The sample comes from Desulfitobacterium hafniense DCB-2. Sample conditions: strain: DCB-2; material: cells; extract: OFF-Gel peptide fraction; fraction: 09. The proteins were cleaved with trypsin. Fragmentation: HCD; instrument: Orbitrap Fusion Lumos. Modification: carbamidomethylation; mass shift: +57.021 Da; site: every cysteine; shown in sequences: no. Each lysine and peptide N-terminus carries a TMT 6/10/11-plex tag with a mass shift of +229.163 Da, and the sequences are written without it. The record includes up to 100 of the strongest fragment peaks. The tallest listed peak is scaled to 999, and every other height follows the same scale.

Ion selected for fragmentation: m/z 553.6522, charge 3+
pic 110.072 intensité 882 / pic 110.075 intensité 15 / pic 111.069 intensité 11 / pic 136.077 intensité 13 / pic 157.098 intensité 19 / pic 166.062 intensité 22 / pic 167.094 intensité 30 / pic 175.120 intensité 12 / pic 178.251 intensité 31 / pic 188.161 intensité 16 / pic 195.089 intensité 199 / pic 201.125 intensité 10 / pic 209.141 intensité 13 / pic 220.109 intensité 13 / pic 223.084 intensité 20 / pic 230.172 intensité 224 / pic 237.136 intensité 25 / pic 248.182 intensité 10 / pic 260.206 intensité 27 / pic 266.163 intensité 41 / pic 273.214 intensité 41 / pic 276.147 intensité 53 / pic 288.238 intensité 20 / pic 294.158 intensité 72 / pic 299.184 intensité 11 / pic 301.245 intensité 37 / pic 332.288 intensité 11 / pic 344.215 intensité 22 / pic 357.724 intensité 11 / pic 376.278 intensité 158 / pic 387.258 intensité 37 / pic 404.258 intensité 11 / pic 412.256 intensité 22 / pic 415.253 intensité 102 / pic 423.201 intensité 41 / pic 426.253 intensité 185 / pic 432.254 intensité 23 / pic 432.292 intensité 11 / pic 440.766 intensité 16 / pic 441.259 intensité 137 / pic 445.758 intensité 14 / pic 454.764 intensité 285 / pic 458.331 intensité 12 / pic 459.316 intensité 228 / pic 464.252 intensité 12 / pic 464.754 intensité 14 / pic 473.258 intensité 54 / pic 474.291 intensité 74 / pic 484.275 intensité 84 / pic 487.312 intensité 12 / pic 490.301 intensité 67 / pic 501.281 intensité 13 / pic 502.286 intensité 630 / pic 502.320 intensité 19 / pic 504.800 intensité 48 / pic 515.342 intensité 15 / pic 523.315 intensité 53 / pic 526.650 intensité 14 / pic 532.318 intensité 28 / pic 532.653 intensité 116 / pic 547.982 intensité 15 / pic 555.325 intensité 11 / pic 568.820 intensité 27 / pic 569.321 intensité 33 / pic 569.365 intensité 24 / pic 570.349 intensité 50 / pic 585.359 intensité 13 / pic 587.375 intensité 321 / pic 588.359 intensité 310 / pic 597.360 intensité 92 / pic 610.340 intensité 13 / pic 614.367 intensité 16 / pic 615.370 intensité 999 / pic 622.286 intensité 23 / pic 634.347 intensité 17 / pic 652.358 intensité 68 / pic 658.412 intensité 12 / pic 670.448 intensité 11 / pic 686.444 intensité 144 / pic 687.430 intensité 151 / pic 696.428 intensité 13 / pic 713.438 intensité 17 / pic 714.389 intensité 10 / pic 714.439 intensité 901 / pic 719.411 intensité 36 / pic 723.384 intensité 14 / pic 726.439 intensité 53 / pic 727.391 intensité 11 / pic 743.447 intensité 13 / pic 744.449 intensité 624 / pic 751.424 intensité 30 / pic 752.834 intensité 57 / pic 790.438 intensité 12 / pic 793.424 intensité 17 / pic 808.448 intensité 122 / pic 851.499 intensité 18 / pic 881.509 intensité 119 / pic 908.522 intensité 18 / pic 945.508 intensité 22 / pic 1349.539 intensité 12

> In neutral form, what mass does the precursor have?
1657.935 Da, found by subtracting 1.00728 from the m/z and multiplying the difference by 3.

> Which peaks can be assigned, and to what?
110.072 Imm-H; 157.098 int(GV); 167.094 int(HG-CO); 195.089 int(HG); 201.125 int(SL); 209.141 int(VH-CO); 230.172 intact tag; 237.136 int(VH); 294.158 int(VHG); 344.215 b2; 376.278 y1; 387.258 a3; 415.253 b3; 423.201 int(HGVQ[Deamidated]); 426.253 b7²⁺; 441.259 y6-CH4SO²⁺; 445.758 b8-H2O²⁺; 454.764 b8²⁺; 459.316 y2-CH4SO; 473.258 y6²⁺; 474.291 a4; 484.275 b4-H2O; 502.286 b4; 523.315 y2; 532.318 prec-CH4SO³⁺; 547.982 prec-NH3³⁺; 568.820 b10²⁺; 569.321 b10²⁺ iso1; 587.375 a5; 588.359 y3-CH4SO; 597.360 b5-H2O; 615.370 b5; 634.347 y3-H2O; 652.358 y3; 686.444 a6; 687.430 y4-CH4SO; 696.428 b6-H2O; 714.439 b6; 744.449 y5-CH4SO; 751.424 y4; 808.448 y5; 851.499 b7; 881.509 y6-CH4SO; 908.522 b8; 945.508 y6

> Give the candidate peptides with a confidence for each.
GGASLVHGVQ[Deamidated]M[Oxidation]K
Estimated probability: 0.99

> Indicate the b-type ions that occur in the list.
b2, b3, b4, b5, b6, b7, b8 and b10.

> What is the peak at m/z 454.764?
The ion at m/z 454.764 is b8²⁺, corresponding to the first 8 residues (GGASLVHG), charge 2+.

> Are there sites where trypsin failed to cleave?
Missed cleavages: none.

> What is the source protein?
Alkylhydroperoxidase like protein, AhpD family (Dhaf_1924, B8FR49), residues 91 to 102 (shared; other genes: 1).